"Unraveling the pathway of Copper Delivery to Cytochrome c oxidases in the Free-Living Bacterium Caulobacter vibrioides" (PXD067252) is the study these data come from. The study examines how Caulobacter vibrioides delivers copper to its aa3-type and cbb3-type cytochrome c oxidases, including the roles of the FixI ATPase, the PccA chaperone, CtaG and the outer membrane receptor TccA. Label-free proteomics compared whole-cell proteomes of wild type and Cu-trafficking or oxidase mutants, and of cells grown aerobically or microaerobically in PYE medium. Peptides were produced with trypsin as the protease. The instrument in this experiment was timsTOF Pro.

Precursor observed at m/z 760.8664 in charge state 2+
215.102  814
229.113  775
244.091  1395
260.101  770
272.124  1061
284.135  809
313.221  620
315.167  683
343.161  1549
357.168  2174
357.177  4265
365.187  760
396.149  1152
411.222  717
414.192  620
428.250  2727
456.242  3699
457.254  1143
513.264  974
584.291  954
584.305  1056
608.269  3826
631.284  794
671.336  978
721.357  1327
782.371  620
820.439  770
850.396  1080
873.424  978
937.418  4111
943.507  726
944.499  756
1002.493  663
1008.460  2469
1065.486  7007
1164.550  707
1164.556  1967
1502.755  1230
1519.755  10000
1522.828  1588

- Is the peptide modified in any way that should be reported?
  Yes, namely oxidation on M14.

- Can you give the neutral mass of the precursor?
  Taking the proton mass 1.00728 off the m/z and then multiplying by 2 gives 1519.718 Da.

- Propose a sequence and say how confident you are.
  GALDVGASEINEAM(ox)K
Probability correct: 0.98

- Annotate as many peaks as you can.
  * 215.10 = int. DV
* 244.09 = int. NE
* 272.12 = int. DVG
* 315.17 = int. VGAS
* 343.16 = int. DVGA
* 357.18 = b4
* 365.19 = y3
* 428.25 = a5
* 456.24 = b5
* 513.26 = b6
* 584.31 = b7
* 608.27 = y5
* 631.28 = y12-H2O²⁺
* 671.34 = b8
* 721.36 = y6
* 782.37 = b9-H2O
* 850.40 = y7
* 873.42 = y8-CH4SO
* 937.42 = y8
* 1008.46 = y9
* 1065.49 = y10
* 1164.56 = y11

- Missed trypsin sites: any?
  It has none.